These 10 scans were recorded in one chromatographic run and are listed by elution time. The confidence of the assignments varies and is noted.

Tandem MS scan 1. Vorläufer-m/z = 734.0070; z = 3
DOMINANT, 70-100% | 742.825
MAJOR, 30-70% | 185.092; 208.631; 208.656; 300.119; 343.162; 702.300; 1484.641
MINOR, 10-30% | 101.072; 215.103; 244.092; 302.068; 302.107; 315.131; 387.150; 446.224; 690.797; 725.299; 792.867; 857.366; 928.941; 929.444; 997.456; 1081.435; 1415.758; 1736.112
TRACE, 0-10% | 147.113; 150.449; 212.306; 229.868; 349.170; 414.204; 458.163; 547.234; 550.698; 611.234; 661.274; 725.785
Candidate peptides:
* VDQATTVPEDESSEHKPSDK via the M+1 peak, 0.90
Labelled peaks: 742.825 = y13^2, 343.162 = b3, 1484.641 = y13, 300.119 = int PSD, 446.224 = y4, 101.072 = immonium Q, 315.131 = int DQA, 929.444 = y17^2+i, 215.103 = b2, 997.456 = y9-NH3, 928.941 = y17^2, 349.170 = y3, 147.113 = y1, 414.204 = b4

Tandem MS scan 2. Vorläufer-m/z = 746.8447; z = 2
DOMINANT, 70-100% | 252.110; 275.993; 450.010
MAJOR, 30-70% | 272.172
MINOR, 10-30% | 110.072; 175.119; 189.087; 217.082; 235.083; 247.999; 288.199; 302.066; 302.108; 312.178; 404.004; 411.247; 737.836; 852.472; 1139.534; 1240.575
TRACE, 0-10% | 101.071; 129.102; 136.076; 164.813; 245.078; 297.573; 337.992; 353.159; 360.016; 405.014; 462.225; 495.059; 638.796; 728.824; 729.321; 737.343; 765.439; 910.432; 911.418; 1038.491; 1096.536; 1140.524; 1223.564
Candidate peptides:
* NHTTQSEYENLR via the M+1 peak, 0.99
Labelled peaks: 252.110 = b2, 1240.575 = y10, 737.836 = precursor-NH3^2, 235.083 = b2-NH3, 175.119 = y1, 1139.534 = y9, 288.199 = y2, 110.072 = immonium H, 910.432 = y7, 1038.491 = y8, 737.343 = precursor-H2O^2, 1223.564 = y10-NH3, 353.159 = b3, 136.076 = immonium Y, 101.071 = immonium Q

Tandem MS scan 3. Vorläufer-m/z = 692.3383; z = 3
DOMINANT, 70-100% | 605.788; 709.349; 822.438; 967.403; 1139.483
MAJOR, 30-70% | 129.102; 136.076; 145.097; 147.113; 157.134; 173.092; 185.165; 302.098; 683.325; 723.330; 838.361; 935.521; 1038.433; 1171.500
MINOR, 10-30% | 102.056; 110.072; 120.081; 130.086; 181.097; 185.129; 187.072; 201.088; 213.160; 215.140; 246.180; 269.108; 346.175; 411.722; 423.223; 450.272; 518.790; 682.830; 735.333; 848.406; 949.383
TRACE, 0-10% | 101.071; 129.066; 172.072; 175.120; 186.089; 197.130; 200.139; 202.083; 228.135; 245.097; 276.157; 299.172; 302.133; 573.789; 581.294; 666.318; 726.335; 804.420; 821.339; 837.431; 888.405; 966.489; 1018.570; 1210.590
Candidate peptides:
* KSYTTQLITAEDGNEFEK via the M+1 peak, 0.99
Labelled peaks: 822.438 = b7, 709.349 = b6, 1139.483 = y10, 967.403 = y8, 723.330 = y6, 129.102 = y1-H2O, 173.092 = int TA, 838.361 = y7, 1038.433 = y9, 147.113 = y1, 136.076 = immonium Y, 302.098 = int EDG, 145.097 = int TA-CO, 935.521 = b8, 683.325 = y12^2, 423.223 = y3, 346.175 = b6-H2O^2, 518.790 = b9^2, 130.086 = y1-NH3, 949.383 = y8-H2O, 411.722 = b7^2, 120.081 = immonium F, 102.056 = immonium E, 215.140 = int IT, 848.406 = y15^2, 201.088 = int AE, 181.097 = b3-H2O^2, 804.420 = b7-H2O, 101.071 = immonium Q, 666.318 = y5, 197.130 = int IT-H2O, 276.157 = y2, 581.294 = b5, 302.133 = int TAE, 172.072 = int GN, 1018.570 = b9-H2O, 821.339 = y7-NH3

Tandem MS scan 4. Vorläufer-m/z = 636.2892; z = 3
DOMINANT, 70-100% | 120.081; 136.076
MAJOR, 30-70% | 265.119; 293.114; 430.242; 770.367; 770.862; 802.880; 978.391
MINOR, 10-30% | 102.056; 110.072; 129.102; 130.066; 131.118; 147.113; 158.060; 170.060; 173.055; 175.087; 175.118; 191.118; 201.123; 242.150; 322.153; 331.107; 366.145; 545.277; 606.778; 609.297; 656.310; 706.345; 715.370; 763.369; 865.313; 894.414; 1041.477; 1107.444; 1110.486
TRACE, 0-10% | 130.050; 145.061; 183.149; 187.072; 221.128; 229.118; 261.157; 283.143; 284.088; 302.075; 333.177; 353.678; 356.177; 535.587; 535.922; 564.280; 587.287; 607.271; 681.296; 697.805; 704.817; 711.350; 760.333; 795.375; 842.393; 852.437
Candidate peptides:
* DGEPISEHFMGPPYSSR via the M+1 peak, 0.99
Labelled peaks: 136.076 = immonium Y, 120.081 = immonium F, 802.880 = y14^2, 110.072 = immonium H, 102.056 = immonium E, 763.369 = y7, 173.055 = b2, 706.345 = y6, 609.297 = y5, 1041.477 = y9, 894.414 = y8, 175.118 = y1, 697.805 = b13^2, 145.061 = a2, 353.678 = y6^2, 284.088 = b3-H2O, 535.922 = y14^3+i, 535.587 = y14^3, 564.280 = int PISEH

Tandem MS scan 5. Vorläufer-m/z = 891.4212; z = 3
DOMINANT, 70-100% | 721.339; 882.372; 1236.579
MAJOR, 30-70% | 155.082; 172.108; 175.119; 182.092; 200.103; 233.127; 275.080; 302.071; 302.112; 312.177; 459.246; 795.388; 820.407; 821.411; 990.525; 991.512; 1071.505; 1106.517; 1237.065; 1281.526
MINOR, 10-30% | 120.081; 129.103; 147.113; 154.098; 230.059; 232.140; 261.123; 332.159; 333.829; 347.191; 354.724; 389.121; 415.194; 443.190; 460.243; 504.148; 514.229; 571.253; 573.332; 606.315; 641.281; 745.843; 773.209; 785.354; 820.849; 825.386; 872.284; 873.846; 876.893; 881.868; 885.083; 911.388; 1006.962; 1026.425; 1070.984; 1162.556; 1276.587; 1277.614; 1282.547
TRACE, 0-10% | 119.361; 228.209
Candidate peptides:
* QAPYAGAFLLKDDPSADSSSSTDAEK via the M+1 peak, 0.90
Labelled peaks: 1236.579 = y24^2, 172.108 = a2, 1281.526 = y13, 1106.517 = y22^2, 182.092 = b2-H2O, 200.103 = b2, 911.388 = y9, 1070.984 = y21^2, 876.893 = y17^2, 641.281 = y13^2, 443.190 = b4-NH3, 147.113 = y1, 332.159 = int APY, 120.081 = immonium F, 885.083 = precursor-H2O^3, 1006.962 = y19^2, 347.191 = y3, 1026.425 = y10, 571.253 = b6-NH3, 514.229 = b5-NH3, 129.103 = y1-H2O

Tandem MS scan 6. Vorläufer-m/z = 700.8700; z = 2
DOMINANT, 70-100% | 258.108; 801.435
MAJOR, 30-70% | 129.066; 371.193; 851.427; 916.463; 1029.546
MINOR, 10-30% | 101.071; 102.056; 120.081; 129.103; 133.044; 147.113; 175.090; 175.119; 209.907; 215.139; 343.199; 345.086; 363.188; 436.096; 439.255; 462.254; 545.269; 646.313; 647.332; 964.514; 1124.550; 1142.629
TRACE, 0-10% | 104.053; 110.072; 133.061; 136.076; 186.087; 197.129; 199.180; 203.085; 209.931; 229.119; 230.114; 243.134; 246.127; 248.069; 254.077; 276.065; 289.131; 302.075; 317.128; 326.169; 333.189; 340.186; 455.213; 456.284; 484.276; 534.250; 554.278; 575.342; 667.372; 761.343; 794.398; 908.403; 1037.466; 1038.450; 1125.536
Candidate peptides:
* GAEILDPELVTDK via the M+1 peak, 0.99
Labelled peaks: 258.108 = b3, 801.435 = y7, 1029.546 = y9, 916.463 = y8, 129.066 = b2, 371.193 = b4, 102.056 = immonium E, 363.188 = y3, 101.071 = a2, 343.199 = a4, 462.254 = y4, 1142.629 = y10, 129.103 = y1-H2O, 147.113 = y1, 215.139 = int EI-CO, 439.255 = int ILDP, 243.134 = int EI, 326.169 = int LDP, 456.284 = a5, 575.342 = y5, 455.213 = int LDPE, 340.186 = int PEL, 484.276 = b5, 229.119 = int LD, 230.114 = a3

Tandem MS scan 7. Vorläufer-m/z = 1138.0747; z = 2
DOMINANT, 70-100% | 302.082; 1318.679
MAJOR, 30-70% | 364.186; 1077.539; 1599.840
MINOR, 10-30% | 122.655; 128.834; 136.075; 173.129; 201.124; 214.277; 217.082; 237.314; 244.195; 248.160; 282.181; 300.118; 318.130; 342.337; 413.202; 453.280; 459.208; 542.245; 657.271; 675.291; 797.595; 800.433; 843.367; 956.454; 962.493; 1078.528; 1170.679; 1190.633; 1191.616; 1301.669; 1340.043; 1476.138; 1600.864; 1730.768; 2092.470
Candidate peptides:
* SETLEDPAIQIDGGTVTEAVTK via the M+1 peak, 0.90
Labelled peaks: 1318.679 = y13, 1077.539 = y11, 1599.840 = y16, 318.130 = b3, 248.160 = y2, 1190.633 = y12, 956.454 = b9, 217.082 = b2, 201.124 = int TV, 542.245 = b5-H2O, 173.129 = int TV-CO, 843.367 = b8, 300.118 = b3-H2O, 1301.669 = y13-NH3, 657.271 = b6-H2O, 675.291 = b6, 800.433 = y16^2, 459.208 = int TLED, 282.181 = int PAI, 413.202 = b4-H2O

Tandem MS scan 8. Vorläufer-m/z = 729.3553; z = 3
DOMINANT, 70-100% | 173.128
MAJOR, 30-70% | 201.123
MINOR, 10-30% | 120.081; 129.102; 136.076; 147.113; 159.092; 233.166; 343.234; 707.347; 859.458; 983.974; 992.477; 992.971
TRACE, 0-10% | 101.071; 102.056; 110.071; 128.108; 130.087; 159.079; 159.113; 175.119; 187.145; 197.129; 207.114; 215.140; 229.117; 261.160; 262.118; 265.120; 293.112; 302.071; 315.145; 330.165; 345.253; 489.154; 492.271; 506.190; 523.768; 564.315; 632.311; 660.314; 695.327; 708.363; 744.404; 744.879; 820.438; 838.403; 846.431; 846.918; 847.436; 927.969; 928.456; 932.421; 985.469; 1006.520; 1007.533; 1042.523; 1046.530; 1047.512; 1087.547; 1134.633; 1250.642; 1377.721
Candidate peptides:
* TVEYWQ(deam)QDKWIGC(cam)FPVK via the M+1 peak, 0.55
* TVEYWQQ(deam)DKWIGC(cam)FPVK via the M+1 peak, 0.20
* TVEYWQQDKWIGC(cam)FPVK via the M+2 peak, 0.10
A deamidated peptide is hard to tell from a heavier isotope of the unmodified one.
Labelled peaks (top candidate): 173.128 = a2, 201.123 = b2, 992.971 = y15^2, 120.081 = immonium F, 707.347 = y6, 343.234 = y3, 159.092 = immonium W, 129.102 = y1-H2O, 136.076 = immonium Y, 147.113 = y1, 983.974 = y15-H2O^2, 330.165 = b3, 928.456 = y14^2, 820.438 = y7, 101.071 = immonium Q, 846.918 = y13^2, 130.087 = y1-NH3, 744.879 = y12-H2O^2, 1377.721 = y11, 1006.520 = y8, 229.117 = int VE, 1134.633 = y9, 265.120 = int EY-CO, 838.403 = y13-NH3^2, 197.129 = int PV, 293.112 = int EY, 102.056 = immonium E

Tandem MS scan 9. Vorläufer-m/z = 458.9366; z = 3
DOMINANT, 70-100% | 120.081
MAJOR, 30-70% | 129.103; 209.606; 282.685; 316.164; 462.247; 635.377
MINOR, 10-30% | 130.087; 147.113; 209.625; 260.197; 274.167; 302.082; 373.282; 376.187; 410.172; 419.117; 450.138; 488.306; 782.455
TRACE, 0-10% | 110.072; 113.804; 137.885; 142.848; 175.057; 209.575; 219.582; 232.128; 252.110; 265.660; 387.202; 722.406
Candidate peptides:
* KVHNLFFDLLK via the M+1 peak, 0.99
Labelled peaks: 120.081 = immonium F, 129.103 = y1-H2O, 635.377 = y5, 462.247 = b4-NH3, 147.113 = y1, 488.306 = y4, 782.455 = y6, 373.282 = y3, 260.197 = y2, 376.187 = int FDL, 410.172 = int FFD, 130.087 = y1-NH3, 110.072 = immonium H, 252.110 = int HN, 722.406 = b6-NH3

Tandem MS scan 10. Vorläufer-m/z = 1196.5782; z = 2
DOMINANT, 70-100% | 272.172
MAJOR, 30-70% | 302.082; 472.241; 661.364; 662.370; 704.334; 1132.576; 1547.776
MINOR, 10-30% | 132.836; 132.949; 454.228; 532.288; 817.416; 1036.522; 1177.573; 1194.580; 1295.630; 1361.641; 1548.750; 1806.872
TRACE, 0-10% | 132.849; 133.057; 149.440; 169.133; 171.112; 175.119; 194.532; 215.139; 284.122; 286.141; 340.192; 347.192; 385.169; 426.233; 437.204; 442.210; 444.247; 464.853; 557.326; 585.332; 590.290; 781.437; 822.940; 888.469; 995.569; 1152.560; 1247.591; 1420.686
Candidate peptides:
* GIDSVIC(cam)VSVN(deam)DPFAINGWAEK, 0.60
* GIDSVIC(cam)VSVNDPFAINGWAEK via the M+1 peak, 0.30
A deamidated peptide is hard to tell from a heavier isotope of the unmodified one.
Labelled peaks (top candidate): 1132.576 = y10, 704.334 = y6, 472.241 = b5, 454.228 = b5-H2O, 1548.750 = y14, 817.416 = y7, 347.192 = y3, 590.290 = y5, 286.141 = b3, 444.247 = a5, 888.469 = y8, 585.332 = b6, 1247.591 = y11, 557.326 = a6, 171.112 = b2

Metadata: The sample under study is from Arabidopsis thaliana. Sample details: strain: Columbia-0; genotype: wild type. Protein cleavage by trypsin. MS2 spectra: HCD, acquired on Q Exactive HF.